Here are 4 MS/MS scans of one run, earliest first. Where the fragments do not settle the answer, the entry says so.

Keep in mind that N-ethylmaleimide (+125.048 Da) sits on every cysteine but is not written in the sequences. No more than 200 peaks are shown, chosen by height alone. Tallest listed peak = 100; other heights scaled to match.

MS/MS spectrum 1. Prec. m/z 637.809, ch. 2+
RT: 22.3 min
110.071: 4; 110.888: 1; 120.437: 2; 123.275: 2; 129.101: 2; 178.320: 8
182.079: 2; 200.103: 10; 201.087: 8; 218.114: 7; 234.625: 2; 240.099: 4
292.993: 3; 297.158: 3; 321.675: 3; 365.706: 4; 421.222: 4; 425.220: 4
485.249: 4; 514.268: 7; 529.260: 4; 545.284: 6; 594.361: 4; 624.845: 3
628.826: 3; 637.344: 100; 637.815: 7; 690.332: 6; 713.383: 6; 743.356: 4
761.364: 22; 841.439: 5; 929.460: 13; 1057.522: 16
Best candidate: DTPPHAAAPAQQA
Match confidence: 0.80
Fragment assignments:
y2: 218.114
y5: 514.268
b7: 690.332
b8: 761.364
b10: 929.460
b11: 1057.522
b11++: 529.260
y2-NH3: 201.087
b8-H2O: 743.356
prec++: 637.815
internal PAQ: 297.158
internal PAQQ: 425.220
Imm-H: 110.071

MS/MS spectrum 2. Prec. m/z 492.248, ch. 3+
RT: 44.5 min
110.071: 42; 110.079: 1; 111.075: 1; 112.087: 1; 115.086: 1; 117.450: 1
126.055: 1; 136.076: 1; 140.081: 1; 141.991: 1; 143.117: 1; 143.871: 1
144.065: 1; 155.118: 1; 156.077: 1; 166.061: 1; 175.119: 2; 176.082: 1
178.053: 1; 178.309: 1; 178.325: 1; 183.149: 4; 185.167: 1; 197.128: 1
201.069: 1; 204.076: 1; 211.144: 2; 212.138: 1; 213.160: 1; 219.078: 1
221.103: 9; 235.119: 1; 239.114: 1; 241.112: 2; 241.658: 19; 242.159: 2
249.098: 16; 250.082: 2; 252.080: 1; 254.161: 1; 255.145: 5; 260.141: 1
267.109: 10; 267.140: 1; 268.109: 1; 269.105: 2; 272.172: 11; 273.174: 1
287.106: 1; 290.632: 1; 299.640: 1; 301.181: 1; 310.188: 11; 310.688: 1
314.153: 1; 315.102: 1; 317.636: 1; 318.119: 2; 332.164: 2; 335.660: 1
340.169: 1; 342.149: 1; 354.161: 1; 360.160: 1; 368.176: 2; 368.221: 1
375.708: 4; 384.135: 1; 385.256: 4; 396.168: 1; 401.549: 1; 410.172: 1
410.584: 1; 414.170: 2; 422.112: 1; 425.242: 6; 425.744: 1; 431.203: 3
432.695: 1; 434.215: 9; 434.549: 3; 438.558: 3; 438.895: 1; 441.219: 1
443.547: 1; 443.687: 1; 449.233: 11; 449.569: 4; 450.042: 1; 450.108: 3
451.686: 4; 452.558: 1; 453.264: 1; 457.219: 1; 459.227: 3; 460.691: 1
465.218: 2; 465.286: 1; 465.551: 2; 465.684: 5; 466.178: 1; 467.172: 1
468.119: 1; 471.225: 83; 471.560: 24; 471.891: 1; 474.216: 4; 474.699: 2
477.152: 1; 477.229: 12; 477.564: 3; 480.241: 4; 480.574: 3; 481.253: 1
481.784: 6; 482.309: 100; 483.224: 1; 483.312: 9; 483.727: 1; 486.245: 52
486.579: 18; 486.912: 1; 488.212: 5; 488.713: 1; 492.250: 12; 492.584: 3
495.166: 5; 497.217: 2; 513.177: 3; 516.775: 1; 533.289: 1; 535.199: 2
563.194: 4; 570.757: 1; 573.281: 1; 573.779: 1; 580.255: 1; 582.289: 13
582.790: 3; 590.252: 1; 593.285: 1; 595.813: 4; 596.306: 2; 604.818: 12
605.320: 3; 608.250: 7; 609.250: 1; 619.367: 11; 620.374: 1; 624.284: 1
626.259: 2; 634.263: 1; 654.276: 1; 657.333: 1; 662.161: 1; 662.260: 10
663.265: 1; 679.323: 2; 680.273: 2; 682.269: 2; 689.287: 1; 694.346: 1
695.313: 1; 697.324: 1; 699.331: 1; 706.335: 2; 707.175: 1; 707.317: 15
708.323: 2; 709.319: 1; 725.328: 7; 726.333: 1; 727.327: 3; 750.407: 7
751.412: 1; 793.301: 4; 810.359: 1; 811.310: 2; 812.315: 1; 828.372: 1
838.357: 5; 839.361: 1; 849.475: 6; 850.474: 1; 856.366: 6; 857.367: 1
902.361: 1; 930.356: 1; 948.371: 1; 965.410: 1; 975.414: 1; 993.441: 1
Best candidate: EHCIVM[Oxidation]HPLPR selected as M+2
Match confidence: 0.90
Modifications: oxidation on M6
Formula: C64H101N19O17S2
Theoretical neutral mass: 1471.7064 Da
Bond coverage: 9 of 10
Fragment assignments:
y1: 175.119
y2: 272.172
y3: 385.256
y4: 482.309
y4++: 241.658
y5: 619.367
y5++: 310.188
b2: 267.109
b3: 495.166
b4: 608.250
b5: 707.317
b5++: 354.161
y2-H2O: 254.161
y2-NH3: 255.145
y4-NH3: 465.286
b2-H2O: 249.098
b3-H2O: 477.152
a2: 239.114
a3: 467.172
a4: 580.255
a5: 679.323
internal PL-CO: 183.149
internal IV-CO: 185.167
internal PL: 211.144
internal IV: 213.160
internal HP: 235.119
internal CI-CO: 314.153
internal CI: 342.149
internal CIV: 441.219
Imm-H: 110.071
Imm-R-NH3: 112.087
Imm-H 13C: 111.075
y4++ 13C: 242.159
b2 13C: 268.109
y2 13C: 273.174
y5++ 13C: 310.688
y4 13C: 483.312
b4 13C: 609.250
y5 13C: 620.374
b5 13C: 708.323

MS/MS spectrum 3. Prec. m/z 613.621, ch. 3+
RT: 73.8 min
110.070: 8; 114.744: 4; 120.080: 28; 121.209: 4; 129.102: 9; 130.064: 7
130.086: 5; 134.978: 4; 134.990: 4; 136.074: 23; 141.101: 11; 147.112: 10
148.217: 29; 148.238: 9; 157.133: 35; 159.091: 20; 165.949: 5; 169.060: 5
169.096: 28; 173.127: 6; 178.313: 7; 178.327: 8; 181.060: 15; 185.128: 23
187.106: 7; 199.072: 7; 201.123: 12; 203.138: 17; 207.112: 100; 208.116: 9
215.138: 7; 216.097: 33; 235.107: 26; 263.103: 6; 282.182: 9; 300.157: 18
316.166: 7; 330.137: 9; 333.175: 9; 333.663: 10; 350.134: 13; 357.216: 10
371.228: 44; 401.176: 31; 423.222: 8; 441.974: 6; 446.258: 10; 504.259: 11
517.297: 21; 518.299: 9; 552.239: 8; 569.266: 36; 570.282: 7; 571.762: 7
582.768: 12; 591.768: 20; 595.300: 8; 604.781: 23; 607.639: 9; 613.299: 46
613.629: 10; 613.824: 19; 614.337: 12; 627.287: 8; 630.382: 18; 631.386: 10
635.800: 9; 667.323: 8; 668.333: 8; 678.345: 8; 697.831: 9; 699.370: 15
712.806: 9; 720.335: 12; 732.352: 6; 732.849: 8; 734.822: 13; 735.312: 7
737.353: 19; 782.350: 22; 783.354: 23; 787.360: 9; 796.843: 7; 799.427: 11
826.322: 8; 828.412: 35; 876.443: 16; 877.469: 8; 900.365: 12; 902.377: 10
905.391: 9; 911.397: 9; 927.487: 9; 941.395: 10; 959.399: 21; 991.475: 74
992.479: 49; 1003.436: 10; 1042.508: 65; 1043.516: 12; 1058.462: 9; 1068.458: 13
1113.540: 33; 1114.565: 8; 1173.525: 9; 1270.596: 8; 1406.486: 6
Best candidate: SQNAPAPAVTDSSAFPALA + an aluminium ion in place of three protons (+23.958 Da) (site open)
Match confidence: 0.90
Fragment assignments:
y2: 203.138
y4: 371.228
y9: 902.377
y10: 1003.436
y12: 1173.525
y13: 1270.596
b2: 216.097
b3: 330.137
b4: 401.176
b6: 569.266
b8: 737.353
y2-H2O: 185.128
b2-NH3: 199.072
b6-NH3: 552.239
b8-NH3: 720.335
b11-H2O: 1058.462
Imm-F: 120.080

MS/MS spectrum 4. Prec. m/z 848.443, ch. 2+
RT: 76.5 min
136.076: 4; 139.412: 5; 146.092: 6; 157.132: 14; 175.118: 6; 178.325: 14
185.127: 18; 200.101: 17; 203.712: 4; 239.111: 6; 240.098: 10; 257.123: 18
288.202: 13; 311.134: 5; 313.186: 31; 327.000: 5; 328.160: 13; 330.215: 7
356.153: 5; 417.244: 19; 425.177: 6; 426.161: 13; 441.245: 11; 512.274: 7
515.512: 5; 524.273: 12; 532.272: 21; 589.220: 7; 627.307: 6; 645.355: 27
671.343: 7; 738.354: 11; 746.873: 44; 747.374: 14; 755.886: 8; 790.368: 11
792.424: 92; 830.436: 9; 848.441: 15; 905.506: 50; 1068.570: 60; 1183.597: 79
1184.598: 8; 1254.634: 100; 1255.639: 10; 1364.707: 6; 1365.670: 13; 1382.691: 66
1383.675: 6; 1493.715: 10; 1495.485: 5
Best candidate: IAQQADYIFIDEIR selected as M+1
Match confidence: 0.99
Modifications: none
Formula: C77H119N19O24
Theoretical neutral mass: 1693.8675 Da
Bond coverage: 12 of 13
Fragment assignments:
y1: 175.118
y2: 288.202
y3: 417.244
y4: 532.272
y5: 645.355
y6: 792.424
y7: 905.506
y8: 1068.570
y9: 1183.597
y10: 1254.634
y11: 1382.691
b2: 185.127
b3: 313.186
b4: 441.245
b6: 627.307
b7: 790.368
y11-NH3: 1365.670
y12-NH3: 1493.715
y12-H2O++: 746.873
a2: 157.132
internal AQ: 200.101
internal QQ: 257.123
internal AQQ: 328.160
Imm-Y: 136.076
y12-H2O++ 13C: 747.374
y9 13C: 1184.598
y10 13C: 1255.639

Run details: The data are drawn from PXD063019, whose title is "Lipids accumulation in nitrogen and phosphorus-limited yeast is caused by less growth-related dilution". The study's record names Yarrowia lipolytica and Rhodotorula toruloides. Sample details: strain: IFO0880; material: cells; method: label-free data-dependent acquisition, Orbitrap Fusion Lumos. Protein cleavage by trypsin. Acquired with HCD fragmentation.